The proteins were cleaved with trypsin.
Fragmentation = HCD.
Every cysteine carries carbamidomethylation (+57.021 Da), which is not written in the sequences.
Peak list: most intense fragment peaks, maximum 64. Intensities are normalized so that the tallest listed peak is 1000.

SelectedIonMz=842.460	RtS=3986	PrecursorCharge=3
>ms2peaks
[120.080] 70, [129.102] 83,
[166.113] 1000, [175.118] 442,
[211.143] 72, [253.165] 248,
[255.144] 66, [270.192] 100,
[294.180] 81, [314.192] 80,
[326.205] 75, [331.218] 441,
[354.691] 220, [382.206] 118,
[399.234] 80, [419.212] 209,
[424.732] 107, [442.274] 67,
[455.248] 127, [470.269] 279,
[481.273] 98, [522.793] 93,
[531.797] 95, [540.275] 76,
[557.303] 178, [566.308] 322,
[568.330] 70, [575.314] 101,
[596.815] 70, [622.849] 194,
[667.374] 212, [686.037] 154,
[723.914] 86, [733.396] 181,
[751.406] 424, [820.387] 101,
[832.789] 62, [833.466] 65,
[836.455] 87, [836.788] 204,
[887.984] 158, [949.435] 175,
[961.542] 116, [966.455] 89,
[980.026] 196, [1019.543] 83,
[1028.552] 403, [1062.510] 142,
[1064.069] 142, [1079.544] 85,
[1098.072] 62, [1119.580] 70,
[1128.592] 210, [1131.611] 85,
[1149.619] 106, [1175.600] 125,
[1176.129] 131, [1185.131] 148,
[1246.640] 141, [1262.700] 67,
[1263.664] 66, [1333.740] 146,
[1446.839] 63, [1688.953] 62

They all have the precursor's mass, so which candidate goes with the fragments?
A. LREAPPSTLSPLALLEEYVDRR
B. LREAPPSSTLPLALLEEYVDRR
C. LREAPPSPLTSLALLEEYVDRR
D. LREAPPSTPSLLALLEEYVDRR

Choice C (LREAPPSPLTSLALLEEYVDRR). In terms of matched b and y ions, the counts are 29 for A, 29 for B, 32 for C and 29 for D.

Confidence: 0.99
Assigned peaks: y2++ = 166.113, y1 = 175.118, int PL = 211.143, b2-NH3 = 253.165, b2 = 270.192, y2-NH3 = 314.192, y2 = 331.218, y5++ = 354.691, b3-NH3 = 382.206, b3 = 399.234, y6++ = 419.212, b8++ = 424.732, a4 = 442.274, b4 = 470.269, b9++ = 481.273, b10-H2O++ = 522.793, b10++ = 531.797, y8++ = 540.275, b11-H2O++ = 566.308, b11++ = 575.314, y9++ = 596.815, b12-H2O++ = 622.849, b13++ = 667.374, b14++ = 723.914, b7-H2O = 733.396, b7 = 751.406, y6-NH3 = 820.387, prec-H2O+++ = 836.455, prec-NH3+++ = 836.788, y15++ = 887.984, y7-NH3 = 949.435, b9 = 961.542, y7 = 966.455, y17++ = 980.026, y18-H2O++ = 1019.543, y18++ = 1028.552, y8-NH3 = 1062.510, y19++ = 1064.069, y8 = 1079.544, b20++ = 1098.072, y20-H2O++ = 1119.580, y20++ = 1128.592, b11-H2O = 1131.611, b11 = 1149.619, y9-NH3 = 1175.600, b21++ = 1176.129, y10-NH3 = 1246.640, b12 = 1262.700, y10 = 1263.664, b13 = 1333.740, b16 = 1688.953